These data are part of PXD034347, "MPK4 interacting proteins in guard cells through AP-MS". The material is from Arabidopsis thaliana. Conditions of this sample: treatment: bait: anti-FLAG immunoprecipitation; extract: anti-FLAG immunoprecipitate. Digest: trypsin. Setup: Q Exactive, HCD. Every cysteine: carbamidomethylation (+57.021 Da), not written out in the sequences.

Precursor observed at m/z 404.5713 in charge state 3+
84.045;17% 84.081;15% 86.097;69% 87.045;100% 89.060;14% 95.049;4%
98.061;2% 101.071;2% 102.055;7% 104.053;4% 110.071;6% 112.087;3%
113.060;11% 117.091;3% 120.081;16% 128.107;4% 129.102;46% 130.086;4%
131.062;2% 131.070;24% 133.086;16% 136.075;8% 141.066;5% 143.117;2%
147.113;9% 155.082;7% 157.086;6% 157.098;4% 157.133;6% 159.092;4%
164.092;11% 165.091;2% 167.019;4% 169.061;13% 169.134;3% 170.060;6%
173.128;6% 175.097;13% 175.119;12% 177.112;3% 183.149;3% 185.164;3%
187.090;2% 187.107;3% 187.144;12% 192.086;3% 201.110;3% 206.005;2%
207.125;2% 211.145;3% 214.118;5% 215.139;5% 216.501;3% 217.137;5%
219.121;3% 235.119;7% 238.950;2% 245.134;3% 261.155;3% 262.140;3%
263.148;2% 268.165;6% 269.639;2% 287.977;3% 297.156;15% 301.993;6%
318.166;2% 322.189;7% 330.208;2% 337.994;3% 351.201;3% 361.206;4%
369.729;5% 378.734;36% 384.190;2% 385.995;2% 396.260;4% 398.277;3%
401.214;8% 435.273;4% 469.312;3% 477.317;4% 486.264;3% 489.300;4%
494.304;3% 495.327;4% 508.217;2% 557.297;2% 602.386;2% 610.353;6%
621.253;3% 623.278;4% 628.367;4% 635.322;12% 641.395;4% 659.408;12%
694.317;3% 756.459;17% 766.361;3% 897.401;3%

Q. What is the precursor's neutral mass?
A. Subtract 1.00728 from the m/z and multiply the result by 3: 1210.692 Da.

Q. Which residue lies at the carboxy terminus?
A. K, lysine.

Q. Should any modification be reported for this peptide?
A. No modification to report.

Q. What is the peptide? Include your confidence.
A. EGGVLPGIKVDK
Estimated probability: 99%

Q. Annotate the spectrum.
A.
- y1+, 147.11
- y2+, 262.14
- y3+, 361.21
- y4+, 489.30
- y5+, 602.39
- y6+, 659.41
- y6++, 330.21
- y7+, 756.46
- y7++, 378.73
- y8++, 435.27
- y1-H2O+, 129.10
- y1-NH3+, 130.09
- y6-H2O+, 641.40
- y7-H2O++, 369.73
- b2-H2O+, 169.06
- a1+, 102.06
- GGV internal, 214.12
- LPG internal, 268.17
- PGIK internal, 396.26
- GIKV internal, 398.28
- PGIKV internal, 495.33
- PGIKVD internal, 610.35
- immonium E-H2O, 84.05
- immonium K-NH3, 84.08
- immonium L/I, 86.10